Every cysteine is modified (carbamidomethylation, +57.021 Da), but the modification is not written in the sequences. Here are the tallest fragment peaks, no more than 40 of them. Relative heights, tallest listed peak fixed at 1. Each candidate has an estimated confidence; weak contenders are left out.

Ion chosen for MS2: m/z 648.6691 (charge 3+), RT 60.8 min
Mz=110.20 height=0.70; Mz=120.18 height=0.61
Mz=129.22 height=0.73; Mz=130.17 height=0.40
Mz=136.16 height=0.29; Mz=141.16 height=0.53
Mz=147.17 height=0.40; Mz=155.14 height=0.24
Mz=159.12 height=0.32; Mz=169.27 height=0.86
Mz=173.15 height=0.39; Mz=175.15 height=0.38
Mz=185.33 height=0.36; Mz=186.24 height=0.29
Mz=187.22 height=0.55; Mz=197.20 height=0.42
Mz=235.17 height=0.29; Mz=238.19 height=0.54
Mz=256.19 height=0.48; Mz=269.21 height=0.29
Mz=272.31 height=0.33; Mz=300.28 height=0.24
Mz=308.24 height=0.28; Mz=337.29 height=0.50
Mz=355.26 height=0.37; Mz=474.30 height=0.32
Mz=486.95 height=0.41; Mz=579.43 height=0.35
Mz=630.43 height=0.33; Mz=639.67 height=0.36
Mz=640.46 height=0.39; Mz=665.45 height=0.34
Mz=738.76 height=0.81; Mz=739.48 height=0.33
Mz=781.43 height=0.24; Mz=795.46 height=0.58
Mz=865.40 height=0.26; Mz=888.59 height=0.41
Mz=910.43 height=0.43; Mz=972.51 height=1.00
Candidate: (+26.02)-AASVIFGDGKPHSVTFER (low, 40%)
Neutral mass: 1942.985 Da
What each peak is: 110.20 = imm H, 120.18 = imm F, 141.16 = a2+, 175.15 = y1+, 238.19 = b3-H2O+, 256.19 = b3+, 308.24 = b6++, 355.26 = b4+, 486.95 = b10++ or y8++, 579.43 = y10++, 665.45 = y12++, 795.46 = y14++, 888.59 = y16++, 972.51 = y8+

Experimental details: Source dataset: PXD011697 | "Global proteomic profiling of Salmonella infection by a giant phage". Sample from Salmonella phage SPN3US. Experimental condition: material: cells; medium: M9CA medium with glucose. Proteolysis was carried out with trypsin. Instrument of acquisition: Orbitrap Fusion Lumos. Fragment tolerance: 0.5 m/z.